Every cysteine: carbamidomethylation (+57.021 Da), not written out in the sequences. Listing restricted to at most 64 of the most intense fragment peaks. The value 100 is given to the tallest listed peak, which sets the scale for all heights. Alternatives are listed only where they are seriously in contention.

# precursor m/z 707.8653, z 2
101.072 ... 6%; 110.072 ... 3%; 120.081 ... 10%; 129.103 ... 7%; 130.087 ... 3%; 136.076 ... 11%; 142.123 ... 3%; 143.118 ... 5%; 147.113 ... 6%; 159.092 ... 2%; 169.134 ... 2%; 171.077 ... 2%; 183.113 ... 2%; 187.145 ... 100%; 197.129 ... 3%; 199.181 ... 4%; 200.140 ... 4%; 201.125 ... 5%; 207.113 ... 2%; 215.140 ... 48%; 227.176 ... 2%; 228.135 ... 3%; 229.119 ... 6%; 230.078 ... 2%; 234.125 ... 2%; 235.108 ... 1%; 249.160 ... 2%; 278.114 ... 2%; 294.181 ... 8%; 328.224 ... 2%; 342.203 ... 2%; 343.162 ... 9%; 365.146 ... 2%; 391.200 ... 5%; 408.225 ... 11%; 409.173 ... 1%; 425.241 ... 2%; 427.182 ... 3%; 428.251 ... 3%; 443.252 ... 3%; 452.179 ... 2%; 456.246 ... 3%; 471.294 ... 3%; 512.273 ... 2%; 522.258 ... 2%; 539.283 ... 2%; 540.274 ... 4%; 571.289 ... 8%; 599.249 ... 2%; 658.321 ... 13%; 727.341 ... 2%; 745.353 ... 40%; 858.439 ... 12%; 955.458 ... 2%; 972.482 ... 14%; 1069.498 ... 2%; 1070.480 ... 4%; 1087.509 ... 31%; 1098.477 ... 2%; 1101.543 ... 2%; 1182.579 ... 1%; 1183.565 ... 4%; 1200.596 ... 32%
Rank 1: TLLDNLSSYNFK
Certainty: confident, 99%
Could also be: none
Elemental formula: C64H99N15O21
Error: +1.4 ppm
Bond coverage: 10 of 11
From protein: ATP synthase-associated protein, putative (PF3D7_1303000, Q8IET5)
Organism: Plasmodium falciparum
Residues whose order the peaks leave open: T1-L2
Peak labels: 187.145 a2; 215.140 b2; 745.353 y6; 1200.596 y10; 1087.509 y9; 972.482 y8; 658.321 y5; 858.439 y7; 136.076 Y immonium; 408.225 y3; 120.081 F immonium; 343.162 internal LDN; 571.289 y4; 294.181 y2; 129.103 y1-H2O; 147.113 y1; 229.119 internal LD; 201.125 internal LS; 391.200 y3-NH3; 200.140 internal NL-CO; 199.181 internal LL-CO; 1070.480 y9-NH3; 1183.565 y10-NH3; 540.274 b5-NH3; 443.252 b4; 456.246 internal LLDN; 130.087 y1-NH3; 197.129 b2-H2O; 228.135 internal NL; 328.224 b3; 230.078 internal DN; 183.113 internal LS-H2O; 278.114 internal YN; 452.179 internal SSYN; 425.241 b4-H2O; 342.203 internal LLD; 227.176 internal LL; 365.146 internal SYN; 1069.498 y9-H2O; 539.283 b5-H2O; 955.458 y8-NH3; 727.341 y6-H2O; 1182.579 y10-H2O

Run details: Organism: Plasmodium falciparum 3D7. Sample conditions: strain: 3D7; material: gametocytes; extract: acid-extracted histones, in-gel digest. Peptides were produced with trypsin as the protease. Tandem mass spectra were obtained on Q Exactive Plus.